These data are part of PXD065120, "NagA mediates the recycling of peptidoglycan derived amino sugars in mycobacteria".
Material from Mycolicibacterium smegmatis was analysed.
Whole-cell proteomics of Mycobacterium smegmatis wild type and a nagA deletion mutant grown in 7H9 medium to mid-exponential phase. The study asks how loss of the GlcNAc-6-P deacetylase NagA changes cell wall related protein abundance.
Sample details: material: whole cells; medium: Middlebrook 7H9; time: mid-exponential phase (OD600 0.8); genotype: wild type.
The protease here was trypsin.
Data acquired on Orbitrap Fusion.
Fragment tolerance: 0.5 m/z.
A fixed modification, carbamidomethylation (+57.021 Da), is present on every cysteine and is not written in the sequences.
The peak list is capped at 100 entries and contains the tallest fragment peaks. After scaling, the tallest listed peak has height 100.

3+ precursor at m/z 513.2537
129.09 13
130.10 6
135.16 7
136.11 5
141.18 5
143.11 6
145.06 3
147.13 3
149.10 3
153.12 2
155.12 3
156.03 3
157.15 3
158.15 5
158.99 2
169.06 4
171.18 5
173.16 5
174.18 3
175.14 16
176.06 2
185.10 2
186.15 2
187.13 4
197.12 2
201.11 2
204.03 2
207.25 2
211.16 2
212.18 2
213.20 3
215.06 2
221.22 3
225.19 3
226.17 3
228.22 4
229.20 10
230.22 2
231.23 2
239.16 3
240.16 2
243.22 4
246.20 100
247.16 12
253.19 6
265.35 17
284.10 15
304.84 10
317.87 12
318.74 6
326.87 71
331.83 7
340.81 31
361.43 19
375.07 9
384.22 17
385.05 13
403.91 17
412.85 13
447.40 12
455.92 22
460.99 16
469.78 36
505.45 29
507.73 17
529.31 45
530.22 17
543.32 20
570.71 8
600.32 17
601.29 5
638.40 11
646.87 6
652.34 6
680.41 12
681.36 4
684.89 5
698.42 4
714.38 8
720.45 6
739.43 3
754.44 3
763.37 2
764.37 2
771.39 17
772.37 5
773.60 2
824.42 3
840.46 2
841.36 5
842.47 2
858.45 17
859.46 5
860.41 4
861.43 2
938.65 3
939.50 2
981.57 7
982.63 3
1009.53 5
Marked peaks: 175.14 = y1+ | 246.20 = y2+ | 529.31 = y5+ | 265.35 = y5++ | 600.32 = y6+ | 714.38 = y7+ | 771.39 = y8+ | 858.45 = y9+ | 543.32 = b5+ | 680.41 = b6+ | 340.81 = b6++ | 384.22 = b7++ | 824.42 = b8+ | 412.85 = b8++ | 469.78 = b9++ | 1009.53 = b10+ | 505.45 = b10++ | 646.87 = b13++ | 158.15 = y1-NH3+ | 228.22 = y2-H2O+ | 229.20 = y2-NH3+ | 253.19 = b2-NH3+ | 403.91 = b8-H2O++ | 460.99 = b9-H2O++ | 530.22 = y5+ 13C | 601.29 = y6+ 13C | 681.36 = b6+ 13C | 772.37 = y8+ 13C | 859.46 = y9+ 13C
First choice: LRDGTHSGNAPADAR
Estimated probability: 0.99
Modifications: none
Molecular formula: C61H100N24O23
Intensity explained: 54%
Cleavages seen: 8 of 14
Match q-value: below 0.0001
Protein match: Acyl-AMP synthetase (MSMEI_3384, I7G1Y7)
Protein positions: 460-474
Observed mass: 1536.739 Da